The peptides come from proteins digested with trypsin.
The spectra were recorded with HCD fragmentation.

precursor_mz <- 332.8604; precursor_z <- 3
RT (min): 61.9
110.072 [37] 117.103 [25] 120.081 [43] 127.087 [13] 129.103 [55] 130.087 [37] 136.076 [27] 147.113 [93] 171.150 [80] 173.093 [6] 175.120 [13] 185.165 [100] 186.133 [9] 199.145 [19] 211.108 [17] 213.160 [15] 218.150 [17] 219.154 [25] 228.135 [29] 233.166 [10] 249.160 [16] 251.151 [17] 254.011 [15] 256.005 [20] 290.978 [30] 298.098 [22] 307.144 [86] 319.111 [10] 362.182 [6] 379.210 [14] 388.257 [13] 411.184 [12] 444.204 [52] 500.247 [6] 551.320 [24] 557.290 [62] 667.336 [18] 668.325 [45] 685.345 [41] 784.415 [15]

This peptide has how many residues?
Peptide length = 8 residues.

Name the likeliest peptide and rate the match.
LVVQLHC[Carbamidomethyl]K
Chance of being right: 0.99

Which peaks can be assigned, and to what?
110.072 = immonium H | 129.103 = y1-H2O | 130.087 = y1-NH3 | 147.113 = y1 | 171.150 = VV-CO internal | 185.165 = a2 | 199.145 = VV internal | 213.160 = b2 | 228.135 = VQ internal | 251.151 = LH internal | 298.098 = HC[Carbamidomethyl] internal | 307.144 = y2 | 379.210 = QLH internal | 411.184 = LHC[Carbamidomethyl] internal | 444.204 = y3 | 557.290 = y4 | 668.325 = y5-NH3 | 685.345 = y5 | 784.415 = y6

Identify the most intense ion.
Ion a2 is the peak at m/z 185.165: the first 2 residues (LV), charge 1+, minus CO.

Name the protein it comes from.
Cell cycle checkpoint control protein RAD9A (RAD9A, Q99638), residues 108 to 115.

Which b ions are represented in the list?
b2.

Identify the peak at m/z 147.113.
m/z 147.113 = y1; the last residue (K), charge 1+.